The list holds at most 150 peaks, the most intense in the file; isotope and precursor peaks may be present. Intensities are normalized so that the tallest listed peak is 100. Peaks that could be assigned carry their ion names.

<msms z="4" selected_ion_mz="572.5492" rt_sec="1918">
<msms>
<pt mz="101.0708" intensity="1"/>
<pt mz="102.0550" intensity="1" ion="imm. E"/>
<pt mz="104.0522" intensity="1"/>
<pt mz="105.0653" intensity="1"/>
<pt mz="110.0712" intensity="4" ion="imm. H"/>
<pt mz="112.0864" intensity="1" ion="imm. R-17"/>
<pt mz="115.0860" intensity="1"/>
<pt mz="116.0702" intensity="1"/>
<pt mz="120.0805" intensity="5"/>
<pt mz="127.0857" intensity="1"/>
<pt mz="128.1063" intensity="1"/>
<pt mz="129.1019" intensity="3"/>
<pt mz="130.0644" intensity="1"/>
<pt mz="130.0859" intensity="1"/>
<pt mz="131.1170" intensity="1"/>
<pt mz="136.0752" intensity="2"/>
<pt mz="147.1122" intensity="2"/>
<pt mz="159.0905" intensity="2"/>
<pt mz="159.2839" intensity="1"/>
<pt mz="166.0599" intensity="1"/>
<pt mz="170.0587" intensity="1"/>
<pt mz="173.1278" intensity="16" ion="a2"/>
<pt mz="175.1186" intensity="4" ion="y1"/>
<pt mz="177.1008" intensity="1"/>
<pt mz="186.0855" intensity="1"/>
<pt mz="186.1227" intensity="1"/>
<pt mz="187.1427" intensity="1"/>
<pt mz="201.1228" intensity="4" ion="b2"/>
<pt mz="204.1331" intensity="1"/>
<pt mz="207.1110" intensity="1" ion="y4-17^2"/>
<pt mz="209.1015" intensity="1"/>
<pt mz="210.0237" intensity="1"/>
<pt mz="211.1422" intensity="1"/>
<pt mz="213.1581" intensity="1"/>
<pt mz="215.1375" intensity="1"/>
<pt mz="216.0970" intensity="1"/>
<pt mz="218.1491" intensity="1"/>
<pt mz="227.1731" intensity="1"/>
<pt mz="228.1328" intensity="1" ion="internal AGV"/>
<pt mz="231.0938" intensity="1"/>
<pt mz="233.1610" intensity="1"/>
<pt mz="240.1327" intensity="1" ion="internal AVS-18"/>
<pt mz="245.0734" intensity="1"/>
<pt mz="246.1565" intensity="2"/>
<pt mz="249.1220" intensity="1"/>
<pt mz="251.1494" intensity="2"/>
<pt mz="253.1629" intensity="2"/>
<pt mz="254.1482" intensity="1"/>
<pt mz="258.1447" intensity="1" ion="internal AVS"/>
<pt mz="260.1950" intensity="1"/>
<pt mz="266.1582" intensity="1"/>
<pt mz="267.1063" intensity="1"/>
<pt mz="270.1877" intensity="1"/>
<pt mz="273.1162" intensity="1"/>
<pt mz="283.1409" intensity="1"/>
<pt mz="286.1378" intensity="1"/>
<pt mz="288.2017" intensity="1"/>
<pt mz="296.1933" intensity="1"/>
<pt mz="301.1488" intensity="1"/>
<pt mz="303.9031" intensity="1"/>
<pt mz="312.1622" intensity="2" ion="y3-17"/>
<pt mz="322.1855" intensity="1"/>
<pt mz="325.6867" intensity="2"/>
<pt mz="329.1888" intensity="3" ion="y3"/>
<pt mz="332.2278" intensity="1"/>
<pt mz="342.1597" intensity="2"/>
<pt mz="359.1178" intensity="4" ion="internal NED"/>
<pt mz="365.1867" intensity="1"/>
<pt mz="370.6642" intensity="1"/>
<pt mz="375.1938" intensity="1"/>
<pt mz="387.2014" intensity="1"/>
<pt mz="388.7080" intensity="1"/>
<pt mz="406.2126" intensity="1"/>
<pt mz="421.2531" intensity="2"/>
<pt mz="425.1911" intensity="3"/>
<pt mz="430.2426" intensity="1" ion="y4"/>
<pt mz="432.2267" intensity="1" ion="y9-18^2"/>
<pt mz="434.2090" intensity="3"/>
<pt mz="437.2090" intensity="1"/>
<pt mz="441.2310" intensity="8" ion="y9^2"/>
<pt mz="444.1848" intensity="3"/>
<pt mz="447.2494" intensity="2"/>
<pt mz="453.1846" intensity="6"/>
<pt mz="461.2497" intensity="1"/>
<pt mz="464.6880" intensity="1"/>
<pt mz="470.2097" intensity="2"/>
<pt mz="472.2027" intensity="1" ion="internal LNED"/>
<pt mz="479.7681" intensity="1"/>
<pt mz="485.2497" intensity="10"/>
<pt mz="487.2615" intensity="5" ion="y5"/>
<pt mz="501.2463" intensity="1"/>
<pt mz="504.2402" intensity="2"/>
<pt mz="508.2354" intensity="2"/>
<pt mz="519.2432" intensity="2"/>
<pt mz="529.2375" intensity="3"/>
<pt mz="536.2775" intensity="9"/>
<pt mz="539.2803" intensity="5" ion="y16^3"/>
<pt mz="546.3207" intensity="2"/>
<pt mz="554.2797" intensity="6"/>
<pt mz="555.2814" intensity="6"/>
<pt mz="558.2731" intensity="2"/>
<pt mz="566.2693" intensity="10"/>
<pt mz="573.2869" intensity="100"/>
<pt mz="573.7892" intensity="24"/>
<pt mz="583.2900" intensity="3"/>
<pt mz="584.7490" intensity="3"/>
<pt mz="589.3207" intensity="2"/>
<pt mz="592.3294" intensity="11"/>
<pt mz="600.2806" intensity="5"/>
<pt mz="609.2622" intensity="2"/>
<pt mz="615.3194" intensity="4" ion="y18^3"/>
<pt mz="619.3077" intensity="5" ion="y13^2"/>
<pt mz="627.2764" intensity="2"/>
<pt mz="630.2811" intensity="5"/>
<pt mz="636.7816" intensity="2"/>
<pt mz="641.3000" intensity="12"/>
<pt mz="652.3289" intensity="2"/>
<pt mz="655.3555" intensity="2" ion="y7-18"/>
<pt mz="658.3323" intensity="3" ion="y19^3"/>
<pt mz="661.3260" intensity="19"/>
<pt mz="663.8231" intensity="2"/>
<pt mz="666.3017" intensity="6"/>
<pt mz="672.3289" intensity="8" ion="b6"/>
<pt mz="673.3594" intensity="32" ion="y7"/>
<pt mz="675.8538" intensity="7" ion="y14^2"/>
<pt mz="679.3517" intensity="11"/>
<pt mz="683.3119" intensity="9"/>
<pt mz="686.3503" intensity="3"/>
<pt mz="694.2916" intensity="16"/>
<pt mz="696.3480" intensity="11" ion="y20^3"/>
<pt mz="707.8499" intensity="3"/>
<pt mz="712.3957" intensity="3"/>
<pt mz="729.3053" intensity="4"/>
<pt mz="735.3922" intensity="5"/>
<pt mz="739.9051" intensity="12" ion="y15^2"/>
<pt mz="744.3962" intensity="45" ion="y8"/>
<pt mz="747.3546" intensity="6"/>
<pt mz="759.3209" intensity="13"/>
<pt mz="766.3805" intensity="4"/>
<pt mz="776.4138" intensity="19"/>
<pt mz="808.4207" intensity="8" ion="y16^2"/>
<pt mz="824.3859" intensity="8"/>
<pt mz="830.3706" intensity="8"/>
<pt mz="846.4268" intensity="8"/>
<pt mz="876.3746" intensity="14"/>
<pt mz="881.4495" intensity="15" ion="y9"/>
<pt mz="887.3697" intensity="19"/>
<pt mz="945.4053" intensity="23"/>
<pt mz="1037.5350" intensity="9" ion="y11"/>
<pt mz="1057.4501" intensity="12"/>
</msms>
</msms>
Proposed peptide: SLNEDIHKLEAGVHAVSGTPGR (99%)
Modified residues: none
Chemical formula: C97H159N31O33
Theoretical neutral mass: 2286.1717 Da
Matched intensity: 30%
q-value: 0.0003
From protein: RNA helicase (PPAR00522_LOCUS17444, A0A7S0VFM7)
Protein positions: 131-152
Neutral mass: 2286.168 Da
Order taken from the database: S1-L2, D5-I6, E10-A11, G12-V13, V16-S17, P20-G21
Likely interfering peptide: QFGHIILTTSQGIMDHEEAR, charge 4, m/z 571.53; its peaks: y2 246.16, y3 375.19, b4 470.21, y4 504.24, y5 641.30

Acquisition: The sample analysed here came from Polytomella sp. SAG 198.80. The study asks which metabolic pathways let the non-photosynthetic green alga Polytomella sp. assimilate butyrate, a volatile fatty acid found in dark fermentation effluents. Cells were grown on acetate or butyrate at 1 gC/L, sampled in exponential phase and compared by label-free quantitative proteomics, with three biological replicates per carbon source. Experimental condition: strain: SAG 198.80; material: cells; medium: HBP medium with butyrate (1 gC/L); time: exponential growth phase. Digestion protease: trypsin. Spectra were acquired on Q Exactive HF.